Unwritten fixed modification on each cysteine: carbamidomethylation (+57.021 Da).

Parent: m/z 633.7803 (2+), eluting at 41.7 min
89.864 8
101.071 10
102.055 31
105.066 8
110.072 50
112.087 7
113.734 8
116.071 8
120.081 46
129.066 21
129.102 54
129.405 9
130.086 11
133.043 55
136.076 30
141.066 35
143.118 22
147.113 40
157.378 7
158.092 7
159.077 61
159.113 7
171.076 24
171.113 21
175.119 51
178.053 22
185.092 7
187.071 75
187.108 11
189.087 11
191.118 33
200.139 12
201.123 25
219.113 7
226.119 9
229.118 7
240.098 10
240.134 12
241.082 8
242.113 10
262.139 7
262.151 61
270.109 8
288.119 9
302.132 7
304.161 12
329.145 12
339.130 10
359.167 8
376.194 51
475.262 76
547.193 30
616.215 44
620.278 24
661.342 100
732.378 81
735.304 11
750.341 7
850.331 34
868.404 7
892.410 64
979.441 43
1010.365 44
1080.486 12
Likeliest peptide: GETSCAWVNSR
Match probability: 99%
Other possibilities: none close
Modifications: only the fixed ones; Molecular formula: C51H79N17O19S; Calculated mass: 1265.5459 Da; Mass error: +0.1 ppm; Matched intensity: 51%; Backbone bonds with an ion: 9 of 10; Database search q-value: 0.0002; Order taken from the database: G1-E2
Fragment matches:
89.864 8 unassigned
101.071 10 unassigned
102.055 31 immonium E
105.066 8 unassigned
110.072 50 unassigned
112.087 7 immonium R-NH3
113.734 8 unassigned
116.071 8 unassigned
120.081 46 unassigned
129.066 21 unassigned
129.102 54 unassigned
129.405 9 unassigned
130.086 11 unassigned
133.043 55 immonium C(cam)
136.076 30 unassigned
141.066 35 unassigned
143.118 22 unassigned
147.113 40 unassigned
157.378 7 unassigned
158.092 7 y1-NH3+
159.077 61 a2+
159.113 7 unassigned
171.076 24 TS-H2O internal
171.113 21 unassigned
175.119 51 y1+
178.053 22 unassigned
185.092 7 unassigned
187.071 75 b2+
187.108 11 unassigned
189.087 11 TS internal
191.118 33 unassigned
200.139 12 unassigned
201.123 25 unassigned
219.113 7 unassigned
226.119 9 unassigned
229.118 7 unassigned
240.098 10 unassigned
240.134 12 unassigned
241.082 8 unassigned
242.113 10 unassigned
262.139 7 unassigned
262.151 61 y2+
270.109 8 b3-H2O+
288.119 9 b3+
302.132 7 unassigned
304.161 12 unassigned
329.145 12 unassigned
339.130 10 unassigned
359.167 8 y3-NH3+
376.194 51 y3+
475.262 76 y4+
547.193 30 unassigned
616.215 44 unassigned
620.278 24 unassigned
661.342 100 y5+
732.378 81 y6+
735.304 11 unassigned
750.341 7 unassigned
850.331 34 unassigned
868.404 7 unassigned
892.410 64 y7+
979.441 43 y8+
1010.365 44 unassigned
1080.486 12 y9+

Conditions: The digest was prepared with trypsin. These spectra were measured on Q Exactive.